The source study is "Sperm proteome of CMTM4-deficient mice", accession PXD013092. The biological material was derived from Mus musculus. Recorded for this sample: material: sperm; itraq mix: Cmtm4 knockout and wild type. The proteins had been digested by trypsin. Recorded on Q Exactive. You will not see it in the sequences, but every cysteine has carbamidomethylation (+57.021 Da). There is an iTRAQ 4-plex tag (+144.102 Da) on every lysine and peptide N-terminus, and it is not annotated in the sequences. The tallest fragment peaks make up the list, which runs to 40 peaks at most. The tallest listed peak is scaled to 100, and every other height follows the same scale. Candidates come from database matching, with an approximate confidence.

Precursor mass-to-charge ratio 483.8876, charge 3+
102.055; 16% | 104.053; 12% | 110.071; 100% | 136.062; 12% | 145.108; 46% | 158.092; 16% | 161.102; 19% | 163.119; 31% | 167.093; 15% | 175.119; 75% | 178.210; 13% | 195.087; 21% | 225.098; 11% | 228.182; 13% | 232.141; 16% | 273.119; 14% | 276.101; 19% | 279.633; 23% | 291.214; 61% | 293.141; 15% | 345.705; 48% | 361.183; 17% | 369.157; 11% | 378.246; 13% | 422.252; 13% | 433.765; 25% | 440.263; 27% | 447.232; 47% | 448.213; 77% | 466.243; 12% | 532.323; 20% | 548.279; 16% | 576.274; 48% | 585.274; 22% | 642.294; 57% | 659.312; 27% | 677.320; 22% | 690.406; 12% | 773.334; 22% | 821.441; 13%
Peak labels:
ion	m/z
y1 +R	175.119
y3 +AD	361.183
y4 +S	448.213
y5 +H	585.274
y5 2+	293.141
y6 +G	642.294
y7 +M	773.334
b1 +S	232.141
b3 +TN	447.232
b4 +E	576.274
b5 +T	677.320
y1-NH3	158.092
y2-NH3	273.119
b5-H2O	659.312
a4	548.279
internal-GH-CO	167.093
internal-GH	195.087
internal-HS	225.098
immonium E	102.055
immonium M	104.053
immonium H	110.071
cleaved tag	145.108
Suggested sequence: STNETMGHSADR
ID confidence: near certain
Molecular formula: C53[13C]3H92N19[15N]O23S
Error: -1.8 ppm
Cleavages seen: 9 of 11
Protein's organism: Mus musculus
Measured neutral mass: 1448.641 Da